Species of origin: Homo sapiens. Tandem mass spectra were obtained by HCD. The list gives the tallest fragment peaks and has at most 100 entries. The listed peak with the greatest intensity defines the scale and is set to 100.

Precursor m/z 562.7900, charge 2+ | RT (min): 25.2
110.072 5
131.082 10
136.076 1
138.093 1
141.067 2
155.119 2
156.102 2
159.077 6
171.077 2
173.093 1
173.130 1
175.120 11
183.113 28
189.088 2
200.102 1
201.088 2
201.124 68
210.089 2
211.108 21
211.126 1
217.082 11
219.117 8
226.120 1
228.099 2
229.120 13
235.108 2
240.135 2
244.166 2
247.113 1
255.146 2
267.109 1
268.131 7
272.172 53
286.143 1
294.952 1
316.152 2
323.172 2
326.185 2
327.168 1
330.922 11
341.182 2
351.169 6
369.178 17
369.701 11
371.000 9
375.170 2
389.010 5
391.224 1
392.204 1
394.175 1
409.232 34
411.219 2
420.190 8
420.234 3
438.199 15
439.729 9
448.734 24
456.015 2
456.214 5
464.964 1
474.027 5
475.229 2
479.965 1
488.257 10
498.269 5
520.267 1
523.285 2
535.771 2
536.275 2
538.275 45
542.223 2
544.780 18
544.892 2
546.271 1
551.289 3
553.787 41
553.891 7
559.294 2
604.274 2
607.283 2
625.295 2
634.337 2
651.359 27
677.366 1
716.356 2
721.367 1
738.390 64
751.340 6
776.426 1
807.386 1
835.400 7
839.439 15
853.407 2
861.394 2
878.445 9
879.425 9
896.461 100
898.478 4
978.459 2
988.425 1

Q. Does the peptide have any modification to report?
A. Modifications to report: none.

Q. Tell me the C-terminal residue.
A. R, arginine.

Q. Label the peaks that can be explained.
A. {"y(1)": 175.120, "y(2)": 272.172, "y(3)": 409.232, "y(4)": 538.275, "y(5)": 651.359, "y(5)^2": 326.185, "y(6)": 738.390, "y(6)^2": 369.701, "y(7)": 839.439, "y(8)": 896.461, "y(8)^2": 448.734, "y(9)^2": 498.269, "b(2)": 229.120, "b(3)": 286.143, "b(7)": 716.356, "b(8)": 853.407, "y(2)-NH3": 255.146, "y(3)-H2O": 391.224, "y(3)-NH3": 392.204, "y(4)-H2O": 520.267, "y(5)-NH3": 634.337, "y(6)-NH3": 721.367, "y(7)-H2O^2": 411.219, "y(8)-H2O": 878.445, "y(8)-H2O^2": 439.729, "b(2)-H2O": 211.108, "b(3)-H2O": 268.131, "b(4)-H2O": 369.178, "b(5)-H2O": 456.214, "b(8)-H2O": 835.400, "a(2)": 201.124, "p-H2O^2": 553.787, "internal GT-CO": 131.082, "internal GT-H2O": 141.067, "internal GT": 159.077, "internal TS-H2O": 171.077, "internal TS": 189.088, "internal EH": 267.109, "imm. H": 110.072}

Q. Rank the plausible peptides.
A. EVGTSIEHPR
Estimated probability: 99%